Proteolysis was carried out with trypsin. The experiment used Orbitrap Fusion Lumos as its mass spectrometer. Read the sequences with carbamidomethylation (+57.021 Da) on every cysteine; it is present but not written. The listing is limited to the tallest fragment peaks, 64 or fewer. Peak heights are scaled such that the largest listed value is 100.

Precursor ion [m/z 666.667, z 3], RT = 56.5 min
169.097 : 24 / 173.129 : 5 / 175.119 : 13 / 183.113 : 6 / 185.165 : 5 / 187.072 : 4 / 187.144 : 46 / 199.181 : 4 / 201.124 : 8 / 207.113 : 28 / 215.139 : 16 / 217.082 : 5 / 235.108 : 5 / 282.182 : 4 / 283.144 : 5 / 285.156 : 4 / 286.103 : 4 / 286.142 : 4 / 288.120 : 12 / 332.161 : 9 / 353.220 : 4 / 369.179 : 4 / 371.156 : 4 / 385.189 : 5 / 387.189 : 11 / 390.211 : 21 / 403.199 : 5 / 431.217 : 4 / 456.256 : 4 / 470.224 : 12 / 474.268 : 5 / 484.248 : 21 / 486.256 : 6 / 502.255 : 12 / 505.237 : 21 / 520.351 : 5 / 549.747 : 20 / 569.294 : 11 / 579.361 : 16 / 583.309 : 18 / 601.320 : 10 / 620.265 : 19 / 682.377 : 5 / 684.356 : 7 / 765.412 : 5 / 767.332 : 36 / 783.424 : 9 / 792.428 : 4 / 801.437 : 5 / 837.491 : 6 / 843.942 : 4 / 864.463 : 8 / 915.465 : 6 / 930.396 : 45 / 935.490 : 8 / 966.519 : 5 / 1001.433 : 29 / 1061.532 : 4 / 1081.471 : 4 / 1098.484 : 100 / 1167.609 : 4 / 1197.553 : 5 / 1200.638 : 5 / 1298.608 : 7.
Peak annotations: y9 1098.484, a2 187.144, y7 930.396, y6 767.332, y8 1001.433, int. AY-CO 207.113, int. PA 169.097, y4 505.237, y3 390.211, y9^2 549.747, y5 620.265, b6-H2O 583.309, b2 215.139, y1 175.119, b5 502.255, int. TDA 288.120, int. TDAV 387.189, b6 601.320, b8-H2O 783.424, int. PAY 332.161, int. VT 201.124, y11 1298.608, int. VT-H2O 183.113, b7-H2O 682.377, int. AY 235.108, int. TD 217.082, int. VT-CO 173.129, b8 801.437, y10 1197.553, int. DAV 286.142, b4 431.217, int. DA 187.072
Best candidate: TITDAVVTVPAYFN(+0.98)DSQR
How sure: near certain
Calculated monoisotopic mass: 1996.9742 Da
Matched intensity: 74%
Cleavages seen: 14 of 17
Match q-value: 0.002
Order taken from the database: T1-I2, T3-D4, S16-Q17